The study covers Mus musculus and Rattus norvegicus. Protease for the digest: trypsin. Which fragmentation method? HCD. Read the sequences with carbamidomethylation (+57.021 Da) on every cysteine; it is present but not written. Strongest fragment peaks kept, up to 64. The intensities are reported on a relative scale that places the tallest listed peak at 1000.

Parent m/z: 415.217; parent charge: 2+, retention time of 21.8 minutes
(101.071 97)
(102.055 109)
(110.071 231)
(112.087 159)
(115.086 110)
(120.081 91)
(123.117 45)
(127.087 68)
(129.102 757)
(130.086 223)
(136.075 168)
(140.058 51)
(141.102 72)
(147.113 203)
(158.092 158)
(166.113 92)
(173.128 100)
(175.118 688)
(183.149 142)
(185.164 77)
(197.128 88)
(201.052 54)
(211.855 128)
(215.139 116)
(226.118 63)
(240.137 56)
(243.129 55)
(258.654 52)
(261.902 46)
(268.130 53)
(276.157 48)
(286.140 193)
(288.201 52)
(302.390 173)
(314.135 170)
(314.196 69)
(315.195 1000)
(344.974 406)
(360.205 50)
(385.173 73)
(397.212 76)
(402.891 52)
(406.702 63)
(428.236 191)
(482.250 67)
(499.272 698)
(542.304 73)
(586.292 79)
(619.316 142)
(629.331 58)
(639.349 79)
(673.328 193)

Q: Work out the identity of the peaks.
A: y1 +R at 175.118 | y4 +PNR at 542.304 | y5 +S at 629.331 | b4 at 385.173 | y1-17 at 158.092 | y2-17 at 314.196 | y3-17 at 428.236 | a1 at 102.055 | parent-17^2 at 406.702 | imm R-17 at 112.087

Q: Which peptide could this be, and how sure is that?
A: {"EASPNRR": "highly likely, 95%"}

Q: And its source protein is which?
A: Fibronectin type-III domain-containing protein (Ankfn1, A0A8I6GDF6, Rattus norvegicus), residues 2 to 8.

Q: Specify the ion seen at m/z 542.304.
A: Ion: y4. m/z: 542.304. Corresponds to the last 4 residues (PNRR), charge 1+.